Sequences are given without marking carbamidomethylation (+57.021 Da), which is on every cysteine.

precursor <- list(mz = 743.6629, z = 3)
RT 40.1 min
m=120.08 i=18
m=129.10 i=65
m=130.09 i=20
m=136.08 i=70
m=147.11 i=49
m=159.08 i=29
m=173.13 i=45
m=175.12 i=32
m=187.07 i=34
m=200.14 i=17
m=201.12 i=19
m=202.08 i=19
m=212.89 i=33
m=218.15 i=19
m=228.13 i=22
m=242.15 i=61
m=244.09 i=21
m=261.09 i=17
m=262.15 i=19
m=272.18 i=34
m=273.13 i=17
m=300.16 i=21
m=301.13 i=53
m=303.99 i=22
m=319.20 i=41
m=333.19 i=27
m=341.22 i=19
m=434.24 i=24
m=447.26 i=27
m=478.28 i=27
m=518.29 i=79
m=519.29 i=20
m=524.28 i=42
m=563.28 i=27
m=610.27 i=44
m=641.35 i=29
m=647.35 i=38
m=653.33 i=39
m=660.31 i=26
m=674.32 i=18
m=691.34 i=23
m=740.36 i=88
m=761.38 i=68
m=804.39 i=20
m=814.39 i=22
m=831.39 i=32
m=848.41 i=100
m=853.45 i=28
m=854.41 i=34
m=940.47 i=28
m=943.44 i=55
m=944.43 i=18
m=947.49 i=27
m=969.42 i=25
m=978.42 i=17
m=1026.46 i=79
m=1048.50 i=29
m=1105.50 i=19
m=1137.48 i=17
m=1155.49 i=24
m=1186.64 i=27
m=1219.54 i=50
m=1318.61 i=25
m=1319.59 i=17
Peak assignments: [(147.11, "y1 +K"), (333.19, "y2 +W"), (434.24, "y3 +T"), (563.28, "y4 +E"), (691.34, "y5 +Q"), (854.41, "y6 +Y"), (969.42, "y7 +D"), (1026.46, "y8 +G"), (1155.49, "y9 +E"), (187.07, "b2 +DA"), (300.16, "b3 +L"), (814.39, "b7"), (943.44, "b8 +E"), (129.10, "y1-H2O"), (130.09, "y1-NH3"), (674.32, "y5-NH3"), (1137.48, "y9-H2O"), (159.08, "a2"), (136.08, "imm(Y)")]
Match: DALQKEEEMEGDYQETWK
Estimated confidence: confident
Next best: none
PTMs: none; Molecular formula: C95H141N23O37S; Calculated monoisotopic mass: 2227.9579 Da; Intensity explained: 31%; Cleavages seen: 13 of 17; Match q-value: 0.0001; Protein: Elongin-A (ELOA, Q14241); Protein's organism: Homo sapiens; Precursor neutral mass: 2227.967 Da; Stretches of unproven order: D1-A2, Q4-E7

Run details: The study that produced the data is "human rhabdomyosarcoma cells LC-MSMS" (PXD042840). Organism(s): Homo sapiens. Sample details: run type: blank. enzyme=trypsin. Instrument used: Q Exactive HF. Fragmentation used: HCD.